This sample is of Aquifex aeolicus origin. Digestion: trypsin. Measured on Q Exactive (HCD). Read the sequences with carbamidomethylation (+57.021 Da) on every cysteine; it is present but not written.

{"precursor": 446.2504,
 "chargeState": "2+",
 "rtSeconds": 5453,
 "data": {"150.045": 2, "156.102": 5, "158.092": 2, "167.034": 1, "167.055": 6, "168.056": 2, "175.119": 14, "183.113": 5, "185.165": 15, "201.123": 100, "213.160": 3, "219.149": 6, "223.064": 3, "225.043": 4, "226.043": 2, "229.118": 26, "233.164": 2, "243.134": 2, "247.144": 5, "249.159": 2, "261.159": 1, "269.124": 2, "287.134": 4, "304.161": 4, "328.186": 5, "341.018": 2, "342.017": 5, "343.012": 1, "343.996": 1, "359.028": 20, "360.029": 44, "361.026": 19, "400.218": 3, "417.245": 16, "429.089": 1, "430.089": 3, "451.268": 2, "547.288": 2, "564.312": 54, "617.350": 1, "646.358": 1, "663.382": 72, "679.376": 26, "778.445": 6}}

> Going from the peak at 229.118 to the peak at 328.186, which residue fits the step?
The match is valine (V): gap 99.068, residue mass 99.068.

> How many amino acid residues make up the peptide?
The peptide has 7 residues.

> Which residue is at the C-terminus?
Arginine, R.

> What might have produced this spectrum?
* DIVFIER (prob. 99%)

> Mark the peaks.
y1-NH3+ at 158.092 | y1+ at 175.119 | int IV-CO at 185.165 | a2+ at 201.123 | int IV at 213.160 | int VF-CO at 219.149 | b2+ at 229.118 | int FI-CO at 233.164 | int IE at 243.134 | int VF at 247.144 | int FI at 261.159 | y2-NH3+ at 287.134 | y2+ at 304.161 | b3+ at 328.186 | y3-NH3+ at 400.218 | y3+ at 417.245 | y4-NH3+ at 547.288 | y4+ at 564.312 | y5-NH3+ at 646.358 | y5+ at 663.382

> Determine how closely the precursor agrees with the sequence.
m/z calculated: 446.2504. Resulting error: +0.1 ppm.

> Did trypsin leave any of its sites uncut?
The peptide contains none.

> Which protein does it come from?
Polyamine aminopropyltransferase 1 (speE1, O66473), residues 3 to 9.